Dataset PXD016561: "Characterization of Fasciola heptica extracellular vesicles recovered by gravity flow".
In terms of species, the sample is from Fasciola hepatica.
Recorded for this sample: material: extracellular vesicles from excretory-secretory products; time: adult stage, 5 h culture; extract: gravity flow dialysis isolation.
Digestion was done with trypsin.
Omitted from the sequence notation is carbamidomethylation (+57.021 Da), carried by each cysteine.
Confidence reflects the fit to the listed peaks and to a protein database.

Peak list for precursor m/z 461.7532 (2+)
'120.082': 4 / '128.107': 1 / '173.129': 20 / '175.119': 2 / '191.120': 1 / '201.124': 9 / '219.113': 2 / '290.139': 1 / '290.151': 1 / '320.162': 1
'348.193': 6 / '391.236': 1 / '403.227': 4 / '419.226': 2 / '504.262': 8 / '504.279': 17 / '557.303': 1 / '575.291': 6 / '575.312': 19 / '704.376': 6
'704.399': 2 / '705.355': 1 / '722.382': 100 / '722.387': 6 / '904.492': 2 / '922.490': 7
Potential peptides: {"SIFATIDR": "very strong, 99%"}
Modified residues: none
Chemical formula: C41H67N11O13
Theoretical neutral mass: 921.4920 Da
Intensity explained: 86%
Backbone bonds with an ion: 6 of 7
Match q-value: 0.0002
Protein's organism: Fasciola hepatica
Neutral mass: 921.492 Da
Stretches of unproven order: S1-I2
Annotated peaks: 120.082: immonium F, 173.129: a2, 175.119: y1, 191.120: internal FA-CO, 201.124: b2, 219.113: internal FA, 290.151: y2, 320.162: internal FAT, 348.193: b3, 391.236: a4, 403.227: y3, 419.226: b4, 504.279: y4, 557.303: y5-H2O, 575.312: y5, 704.376: y6-H2O, 705.355: y6-NH3, 722.382: y6